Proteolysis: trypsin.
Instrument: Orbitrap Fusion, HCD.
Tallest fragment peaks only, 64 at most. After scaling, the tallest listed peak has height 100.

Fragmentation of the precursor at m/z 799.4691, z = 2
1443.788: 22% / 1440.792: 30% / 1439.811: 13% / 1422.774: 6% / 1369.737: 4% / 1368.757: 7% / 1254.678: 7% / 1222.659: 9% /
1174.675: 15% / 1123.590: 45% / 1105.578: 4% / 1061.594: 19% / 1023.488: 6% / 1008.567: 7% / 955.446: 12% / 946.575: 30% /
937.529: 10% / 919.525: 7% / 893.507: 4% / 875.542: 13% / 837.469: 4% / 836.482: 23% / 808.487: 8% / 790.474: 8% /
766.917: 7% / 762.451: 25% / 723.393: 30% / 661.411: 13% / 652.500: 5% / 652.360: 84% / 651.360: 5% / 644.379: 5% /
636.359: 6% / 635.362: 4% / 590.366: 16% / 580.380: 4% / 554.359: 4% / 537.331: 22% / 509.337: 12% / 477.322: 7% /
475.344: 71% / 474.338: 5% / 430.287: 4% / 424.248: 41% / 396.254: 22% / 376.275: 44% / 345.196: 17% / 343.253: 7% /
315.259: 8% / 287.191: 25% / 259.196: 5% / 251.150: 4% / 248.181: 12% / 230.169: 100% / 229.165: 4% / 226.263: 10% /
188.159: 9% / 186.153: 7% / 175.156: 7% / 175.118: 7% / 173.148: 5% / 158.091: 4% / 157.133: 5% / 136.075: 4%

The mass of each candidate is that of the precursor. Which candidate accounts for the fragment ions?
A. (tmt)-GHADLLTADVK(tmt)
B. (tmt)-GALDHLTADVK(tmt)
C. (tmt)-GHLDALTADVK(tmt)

(C)
The b and y ion matches total 15 for A, 13 for B and 19 for C.

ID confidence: secure
Matched peaks:
y1: 376.275
y2: 475.344
y3: 590.366
y4: 661.411
y5: 762.451
y6: 875.542
y7: 946.575
y8: 1061.594
y9: 1174.675
b1: 287.191
b2: 424.248
b3: 537.331
b4: 652.360
b5: 723.393
b6: 836.482
b7: 937.529
b8: 1008.567
b9: 1123.590
b10: 1222.659
y4-NH3: 644.379
b7-H2O: 919.525
b9-H2O: 1105.578
a1: 259.196
a2: 396.254
a3: 509.337
a6: 808.487
precursor-H2O(2+): 790.474
int. HL: 251.150
tag ion: 230.169